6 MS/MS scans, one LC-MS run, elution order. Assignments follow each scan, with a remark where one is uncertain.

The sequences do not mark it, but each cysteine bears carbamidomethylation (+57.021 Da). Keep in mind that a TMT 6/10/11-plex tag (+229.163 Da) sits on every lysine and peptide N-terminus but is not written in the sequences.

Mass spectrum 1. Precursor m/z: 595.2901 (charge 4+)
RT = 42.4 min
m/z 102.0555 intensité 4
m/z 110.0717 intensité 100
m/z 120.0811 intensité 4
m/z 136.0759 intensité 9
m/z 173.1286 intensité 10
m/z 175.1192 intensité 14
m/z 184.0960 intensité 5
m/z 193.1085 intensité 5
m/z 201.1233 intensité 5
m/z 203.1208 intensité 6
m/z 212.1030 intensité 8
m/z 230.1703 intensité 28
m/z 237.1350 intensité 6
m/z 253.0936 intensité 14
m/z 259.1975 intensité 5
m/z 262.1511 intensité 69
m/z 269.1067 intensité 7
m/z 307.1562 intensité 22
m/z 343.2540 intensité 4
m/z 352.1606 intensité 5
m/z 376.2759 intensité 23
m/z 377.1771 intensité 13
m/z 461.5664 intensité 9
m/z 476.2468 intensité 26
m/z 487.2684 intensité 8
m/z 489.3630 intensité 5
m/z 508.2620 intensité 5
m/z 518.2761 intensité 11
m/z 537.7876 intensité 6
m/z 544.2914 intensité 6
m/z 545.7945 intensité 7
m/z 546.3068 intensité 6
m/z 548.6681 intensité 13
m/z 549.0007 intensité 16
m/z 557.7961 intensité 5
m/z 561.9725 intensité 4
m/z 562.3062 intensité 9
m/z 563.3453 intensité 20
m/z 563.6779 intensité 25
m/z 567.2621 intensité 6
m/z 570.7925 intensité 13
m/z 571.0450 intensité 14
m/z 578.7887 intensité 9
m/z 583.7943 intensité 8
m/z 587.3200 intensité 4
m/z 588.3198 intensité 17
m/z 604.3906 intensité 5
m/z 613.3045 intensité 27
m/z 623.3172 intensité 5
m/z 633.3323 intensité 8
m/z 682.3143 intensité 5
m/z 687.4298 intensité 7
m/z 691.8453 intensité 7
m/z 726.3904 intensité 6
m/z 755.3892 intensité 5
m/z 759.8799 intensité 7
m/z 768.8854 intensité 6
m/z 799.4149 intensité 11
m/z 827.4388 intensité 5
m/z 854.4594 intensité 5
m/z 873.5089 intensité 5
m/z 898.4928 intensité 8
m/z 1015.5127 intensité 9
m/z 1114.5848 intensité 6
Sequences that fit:
  S(+79.97)TSTPNVHMVSTTLHVDSR (prob. 35%)
  STS(+79.97)TPNVHMVSTTLHVDSR (prob. 25%)
  STST(+79.97)PNVHMVSTTLHVDSR (prob. 25%)
  ST(+79.97)STPNVHMVSTTLHVDSR (prob. 15%)
Localization is not certain.
Fragment matches, taking the likeliest candidate:
immonium H	110.0717
y1	175.1192
internal-PN	212.1030
cleaved tag	230.1703
internal-VH	237.1350
y2	262.1511
internal-HM	269.1067
y5++	307.1562
internal-HVD	352.1606
y3	377.1771
y12+++	461.5664
y4	476.2468
b3-H3PO4	487.2684
y9++	508.2620
b8-H3PO4++	518.2761
y10++	557.7961
b8++	567.2621
precursor-H3PO4++++	570.7925
precursor-H3PO4++++ 13C	571.0450
b9-H3PO4++	583.7943
b4-H3PO4	588.3198
y5	613.3045
y11++	623.3172
b10-H3PO4++	633.3323
b10++	682.3143
y12++	691.8453
y6	726.3904
b6-H3PO4	799.4149
y7	827.4388
y9	1015.5127
y10	1114.5848

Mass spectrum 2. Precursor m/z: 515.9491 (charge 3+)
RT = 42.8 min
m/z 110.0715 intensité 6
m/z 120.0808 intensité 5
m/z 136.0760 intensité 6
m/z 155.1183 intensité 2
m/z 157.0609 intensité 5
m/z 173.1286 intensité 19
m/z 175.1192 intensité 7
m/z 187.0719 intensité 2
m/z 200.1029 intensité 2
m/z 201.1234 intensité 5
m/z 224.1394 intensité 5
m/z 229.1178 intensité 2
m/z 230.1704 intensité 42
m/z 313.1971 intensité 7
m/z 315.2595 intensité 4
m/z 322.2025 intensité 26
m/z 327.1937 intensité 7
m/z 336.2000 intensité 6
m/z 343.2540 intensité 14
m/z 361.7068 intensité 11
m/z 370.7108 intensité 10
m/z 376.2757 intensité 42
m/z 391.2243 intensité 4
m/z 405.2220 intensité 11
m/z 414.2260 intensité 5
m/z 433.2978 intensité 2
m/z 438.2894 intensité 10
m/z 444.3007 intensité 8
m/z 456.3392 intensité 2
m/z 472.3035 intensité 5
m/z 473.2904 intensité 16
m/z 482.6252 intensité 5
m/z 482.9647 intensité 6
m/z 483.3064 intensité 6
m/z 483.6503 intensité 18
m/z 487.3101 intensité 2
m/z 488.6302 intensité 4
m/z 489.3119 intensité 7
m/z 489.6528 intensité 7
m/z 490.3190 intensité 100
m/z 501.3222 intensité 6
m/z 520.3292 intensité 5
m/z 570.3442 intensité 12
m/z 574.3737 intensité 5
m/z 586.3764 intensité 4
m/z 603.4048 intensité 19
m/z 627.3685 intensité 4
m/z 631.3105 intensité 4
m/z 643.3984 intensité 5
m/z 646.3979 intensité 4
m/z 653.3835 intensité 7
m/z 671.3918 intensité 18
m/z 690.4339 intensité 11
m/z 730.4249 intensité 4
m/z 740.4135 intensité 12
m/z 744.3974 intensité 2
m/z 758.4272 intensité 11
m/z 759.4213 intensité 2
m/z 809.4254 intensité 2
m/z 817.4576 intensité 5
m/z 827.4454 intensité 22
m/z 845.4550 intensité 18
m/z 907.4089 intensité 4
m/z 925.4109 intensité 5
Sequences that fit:
  LTGS(+79.97)TSSLNK (prob. 80%)
  LTGST(+79.97)SSLNK (prob. 15%)
Localization is not certain.
Fragment matches, taking the likeliest candidate:
internal-SL-CO	173.1286
internal-SL	201.1234
cleaved tag	230.1704
a1	315.2595
b1	343.2540
y1	376.2757
b2	444.3007
y2-NH3	473.2904
y2	490.3190
b3	501.3222
b4-H3PO4	570.3442
y3-NH3	586.3764
y3	603.4048
b5-H3PO4	671.3918
y4	690.4339
b6-H3PO4	758.4272
b7-H3PO4	845.4550

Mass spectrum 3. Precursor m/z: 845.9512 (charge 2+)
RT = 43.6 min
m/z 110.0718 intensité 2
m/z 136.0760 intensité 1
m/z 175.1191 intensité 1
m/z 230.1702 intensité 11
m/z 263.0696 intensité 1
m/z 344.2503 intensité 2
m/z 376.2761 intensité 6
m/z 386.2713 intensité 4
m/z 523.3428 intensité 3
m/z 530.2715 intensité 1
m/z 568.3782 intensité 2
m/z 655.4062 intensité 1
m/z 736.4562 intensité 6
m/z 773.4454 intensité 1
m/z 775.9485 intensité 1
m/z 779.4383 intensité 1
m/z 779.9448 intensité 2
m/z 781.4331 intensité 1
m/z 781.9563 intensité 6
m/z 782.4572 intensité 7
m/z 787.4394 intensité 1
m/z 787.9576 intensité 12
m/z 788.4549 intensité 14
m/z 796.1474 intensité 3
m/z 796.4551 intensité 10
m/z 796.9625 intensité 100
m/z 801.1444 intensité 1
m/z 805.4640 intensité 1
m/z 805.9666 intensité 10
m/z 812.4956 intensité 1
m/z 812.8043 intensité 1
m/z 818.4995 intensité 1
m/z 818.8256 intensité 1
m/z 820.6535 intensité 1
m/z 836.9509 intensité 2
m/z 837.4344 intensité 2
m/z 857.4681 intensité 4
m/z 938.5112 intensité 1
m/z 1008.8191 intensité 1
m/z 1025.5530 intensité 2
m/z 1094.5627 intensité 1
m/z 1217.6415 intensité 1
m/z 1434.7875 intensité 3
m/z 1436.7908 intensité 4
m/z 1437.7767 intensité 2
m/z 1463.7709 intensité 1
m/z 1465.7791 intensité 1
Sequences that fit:
  RLS(+79.97)SSDNVFK (prob. 90%)
  RLSS(+79.97)SDNVFK (prob. 5%)
Localization is not certain.
Fragment matches, taking the likeliest candidate:
cleaved tag	230.1702
y1	376.2761
b1	386.2713
y2	523.3428
b3-H3PO4	568.3782
b4-H3PO4	655.4062
y4	736.4562
precursor-H3PO4++	796.9625
precursor-H2O++	836.9509
precursor-NH3++	837.4344
b6-H3PO4	857.4681
y6	938.5112
y7	1025.5530
y8-H3PO4	1094.5627
b9-H3PO4	1217.6415

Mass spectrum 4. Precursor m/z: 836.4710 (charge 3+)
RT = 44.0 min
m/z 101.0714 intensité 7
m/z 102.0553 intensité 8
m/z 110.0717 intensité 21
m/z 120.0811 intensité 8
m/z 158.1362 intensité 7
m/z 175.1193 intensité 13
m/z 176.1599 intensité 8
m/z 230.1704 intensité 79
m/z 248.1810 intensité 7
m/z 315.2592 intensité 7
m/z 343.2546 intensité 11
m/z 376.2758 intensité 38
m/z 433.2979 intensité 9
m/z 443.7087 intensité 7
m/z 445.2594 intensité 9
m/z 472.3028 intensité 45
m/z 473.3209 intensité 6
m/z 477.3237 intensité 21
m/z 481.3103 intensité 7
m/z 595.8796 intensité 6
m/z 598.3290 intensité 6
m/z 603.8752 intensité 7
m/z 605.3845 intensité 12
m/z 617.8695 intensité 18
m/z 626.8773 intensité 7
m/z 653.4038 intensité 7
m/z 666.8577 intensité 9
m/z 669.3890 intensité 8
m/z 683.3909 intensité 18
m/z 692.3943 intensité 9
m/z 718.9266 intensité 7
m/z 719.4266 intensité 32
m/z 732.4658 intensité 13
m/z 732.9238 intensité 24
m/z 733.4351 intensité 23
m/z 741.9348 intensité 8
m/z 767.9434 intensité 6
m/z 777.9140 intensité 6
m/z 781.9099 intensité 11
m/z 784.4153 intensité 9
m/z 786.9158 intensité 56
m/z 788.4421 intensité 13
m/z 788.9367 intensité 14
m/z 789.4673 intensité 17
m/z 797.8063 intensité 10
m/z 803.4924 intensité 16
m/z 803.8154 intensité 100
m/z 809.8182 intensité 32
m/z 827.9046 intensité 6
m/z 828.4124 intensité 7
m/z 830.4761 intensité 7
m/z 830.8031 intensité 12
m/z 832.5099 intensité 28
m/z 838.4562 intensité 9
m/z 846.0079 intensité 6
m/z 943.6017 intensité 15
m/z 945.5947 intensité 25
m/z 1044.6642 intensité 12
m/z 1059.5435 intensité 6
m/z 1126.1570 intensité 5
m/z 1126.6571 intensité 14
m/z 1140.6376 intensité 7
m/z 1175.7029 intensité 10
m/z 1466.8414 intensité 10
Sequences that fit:
  ISSKS(+79.97)PGHMVILNQTK (prob. 90%)
Fragment matches:
immonium Q	101.0714
immonium H	110.0717
cleaved tag	230.1704
a1	315.2592
b1	343.2546
y1	376.2758
b5-H3PO4++	472.3028
y2	477.3237
b7++	598.3290
y3	605.3845
b8-H3PO4++	617.8695
b8++	666.8577
b9-H3PO4++	683.3909
y4	719.4266
b10-H3PO4++	732.9238
b10++	781.9099
b11-H3PO4++	789.4673
precursor-H3PO4+++	803.8154
precursor-H2O+++	830.4761
precursor-NH3+++	830.8031
y5	832.5099
b11++	838.4562
b12-H3PO4++	846.0079
b5-H3PO4	943.6017
y6	945.5947
y7	1044.6642
y8	1175.7029
y11	1466.8414

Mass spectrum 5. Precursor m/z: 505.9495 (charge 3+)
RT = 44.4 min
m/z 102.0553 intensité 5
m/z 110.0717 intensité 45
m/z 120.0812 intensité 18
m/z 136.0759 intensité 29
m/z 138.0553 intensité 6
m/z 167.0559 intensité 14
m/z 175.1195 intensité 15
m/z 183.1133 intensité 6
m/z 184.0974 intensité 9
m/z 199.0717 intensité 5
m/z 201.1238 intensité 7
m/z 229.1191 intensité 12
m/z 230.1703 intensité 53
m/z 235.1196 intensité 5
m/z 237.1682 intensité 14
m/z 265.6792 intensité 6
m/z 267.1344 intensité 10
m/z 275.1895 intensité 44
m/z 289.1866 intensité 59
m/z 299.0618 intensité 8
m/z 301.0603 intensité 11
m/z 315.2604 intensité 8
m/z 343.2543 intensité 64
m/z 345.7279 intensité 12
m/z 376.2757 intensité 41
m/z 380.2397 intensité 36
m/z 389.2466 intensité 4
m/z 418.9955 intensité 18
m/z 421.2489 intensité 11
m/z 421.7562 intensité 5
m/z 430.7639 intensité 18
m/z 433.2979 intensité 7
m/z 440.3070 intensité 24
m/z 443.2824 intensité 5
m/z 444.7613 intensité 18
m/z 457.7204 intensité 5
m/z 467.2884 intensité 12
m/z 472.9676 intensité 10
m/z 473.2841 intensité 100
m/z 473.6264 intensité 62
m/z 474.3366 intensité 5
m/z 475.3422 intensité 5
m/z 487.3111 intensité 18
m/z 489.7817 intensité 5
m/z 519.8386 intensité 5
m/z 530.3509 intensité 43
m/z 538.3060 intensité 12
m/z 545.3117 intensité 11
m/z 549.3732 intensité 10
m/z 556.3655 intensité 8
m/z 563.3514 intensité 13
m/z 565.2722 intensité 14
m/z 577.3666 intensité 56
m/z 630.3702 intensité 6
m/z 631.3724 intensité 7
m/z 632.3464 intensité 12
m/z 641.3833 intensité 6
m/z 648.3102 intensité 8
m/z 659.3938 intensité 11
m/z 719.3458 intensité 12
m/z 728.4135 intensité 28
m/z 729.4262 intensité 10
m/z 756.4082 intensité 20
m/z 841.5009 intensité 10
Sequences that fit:
  IPHLS(+79.97)EGPK (prob. 99%)
Fragment matches:
immonium E	102.0553
immonium H	110.0717
cleaved tag	230.1703
internal-PH	235.1196
y2++	237.1682
y3++	265.6792
b3++	289.1866
a1	315.2604
b1	343.2543
b4++	345.7279
y1	376.2757
b5-H3PO4++	380.2397
y6-H3PO4++	421.2489
b2	440.3070
b6-H3PO4++	444.7613
y7-H3PO4++	489.7817
y3	530.3509
y8-H3PO4++	538.3060
a3	549.3732
b3	577.3666
y4-H2O	641.3833
y4	659.3938
y5-H3PO4	728.4135
y6-H3PO4	841.5009

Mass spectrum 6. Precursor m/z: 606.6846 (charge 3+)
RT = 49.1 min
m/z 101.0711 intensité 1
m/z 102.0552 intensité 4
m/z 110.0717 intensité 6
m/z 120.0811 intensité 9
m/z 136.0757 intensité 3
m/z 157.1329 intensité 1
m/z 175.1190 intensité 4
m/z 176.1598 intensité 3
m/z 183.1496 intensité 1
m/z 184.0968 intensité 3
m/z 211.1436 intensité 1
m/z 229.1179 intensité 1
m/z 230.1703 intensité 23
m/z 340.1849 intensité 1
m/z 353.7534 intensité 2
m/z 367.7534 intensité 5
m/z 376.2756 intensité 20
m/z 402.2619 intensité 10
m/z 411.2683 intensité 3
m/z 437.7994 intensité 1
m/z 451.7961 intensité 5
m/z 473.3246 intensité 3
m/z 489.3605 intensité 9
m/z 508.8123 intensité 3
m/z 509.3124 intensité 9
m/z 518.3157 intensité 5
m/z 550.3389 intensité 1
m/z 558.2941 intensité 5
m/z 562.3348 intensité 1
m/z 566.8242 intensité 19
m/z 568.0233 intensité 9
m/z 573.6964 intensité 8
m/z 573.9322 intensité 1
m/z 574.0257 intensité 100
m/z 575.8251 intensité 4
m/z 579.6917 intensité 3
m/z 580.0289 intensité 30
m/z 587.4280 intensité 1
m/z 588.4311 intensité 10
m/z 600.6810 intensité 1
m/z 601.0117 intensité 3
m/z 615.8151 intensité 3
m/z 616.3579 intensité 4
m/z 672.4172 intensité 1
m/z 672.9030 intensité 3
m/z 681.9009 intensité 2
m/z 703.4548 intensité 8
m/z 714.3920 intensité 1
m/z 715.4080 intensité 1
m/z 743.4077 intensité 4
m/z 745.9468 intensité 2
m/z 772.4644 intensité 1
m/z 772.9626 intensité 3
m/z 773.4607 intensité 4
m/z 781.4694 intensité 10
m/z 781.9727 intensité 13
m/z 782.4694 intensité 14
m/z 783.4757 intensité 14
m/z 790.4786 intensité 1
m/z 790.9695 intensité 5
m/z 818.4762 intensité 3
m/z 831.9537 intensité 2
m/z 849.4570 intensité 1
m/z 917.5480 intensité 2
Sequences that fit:
  FKS(+79.97)VDDVIK (prob. 99%)
Fragment matches:
immonium F	120.0811
cleaved tag	230.1703
b2++	367.7534
y1	376.2756
b3-H3PO4++	402.2619
b4-H3PO4++	451.7961
y2	489.3605
b5-H3PO4++	509.3124
b5++	558.2941
b6-H3PO4++	566.8242
precursor-H3PO4+++	574.0257
y3	588.4311
precursor-H2O+++	600.6810
precursor-NH3+++	601.0117
b6++	615.8151
b7-H3PO4++	616.3579
y8-H3PO4++	672.4172
b8-H3PO4++	672.9030
y4	703.4548
y5	818.4762
y6	917.5480

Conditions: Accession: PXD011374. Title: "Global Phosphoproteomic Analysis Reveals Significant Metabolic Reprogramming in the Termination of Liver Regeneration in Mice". Taxon: Mus musculus. Liver lysed in 8 M urea, reduced, alkylated and trypsin-digested. Peptides TMT-labelled and pooled, fractionated by high-pH reverse-phase HPLC into 12 fractions, IMAC phosphopeptide enrichment, then LC-MS/MS on a Q Exactive Plus. Conditions of this sample: material: liver; extract: phosphopeptides (IMAC enrichment). Digestion: trypsin. Acquisition: HCD on Q Exactive Plus.